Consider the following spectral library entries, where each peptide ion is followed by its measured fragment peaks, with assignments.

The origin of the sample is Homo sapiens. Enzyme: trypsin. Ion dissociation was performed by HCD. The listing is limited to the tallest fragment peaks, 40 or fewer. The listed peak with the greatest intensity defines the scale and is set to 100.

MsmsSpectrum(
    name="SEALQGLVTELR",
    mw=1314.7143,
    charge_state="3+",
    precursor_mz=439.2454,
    mzs=np.array([126.055,143.118,154.050,157.134,171.076,173.129,175.119,185.129,189.087,201.123,217.082,231.097,242.150,270.109,271.176,288.119,288.203,299.171,313.187,345.141,373.208,401.202,417.246,456.173,458.224,518.294,550.263,551.248,558.288,568.272,569.264,571.313,586.284,599.352,617.362,681.355,699.369,730.445,769.458,787.468]),
    intensities=np.array([4,4,5,5,4,3,10,4,14,4,19,4,4,3,5,17,53,4,3,3,3,7,21,8,5,100,3,4,3,16,10,3,22,5,73,6,7,3,4,10]),
    label=["","","","AL-CO internal","","VT-CO internal","y1","AL internal","a2","VT internal","b2","TE internal","LQ internal","b3-H2O","y2-NH3","b3","y2","LQG internal","ALQ internal","","a4","b4","y3","","","y4","","","a6","b6-H2O","","","b6","y5-H2O","y5","b7-H2O","b7","y6","y7-H2O","y7"]
)
Confidence: 0.99

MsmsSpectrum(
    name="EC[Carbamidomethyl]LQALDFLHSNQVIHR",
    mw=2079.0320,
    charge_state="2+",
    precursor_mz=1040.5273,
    mzs=np.array([129.066,147.077,175.119,242.150,244.075,272.070,290.081,294.145,312.156,312.178,313.187,357.159,385.154,402.180,403.164,410.203,420.191,425.262,428.214,513.212,524.329,531.223,584.249,602.260,652.389,766.431,775.416,836.437,853.463,973.498,990.522,1032.017,1103.606,1250.675,1348.681,1365.701,1478.785,1549.821,1660.861,1677.885]),
    intensities=np.array([14,10,49,27,11,41,86,11,19,40,14,12,46,25,31,12,10,34,12,23,15,13,33,28,11,23,9,10,76,11,100,10,37,63,13,90,45,46,12,14]),
    label=["","","y1","LQ internal","","b2-H2O","b2","","","y2","LQA internal","","b3-H2O","C[Carbamidomethyl]LQ internal","b3","","","y3","QALD internal","b4-H2O","y4","b4","b5-H2O","b5","y5","y6","y13^2","y7-NH3","y7","y8-NH3","y8","precursor-NH3^2","y9","y10","y11-NH3","y11","y12","y13","y14-NH3","y14"]
)
Confidence: 0.99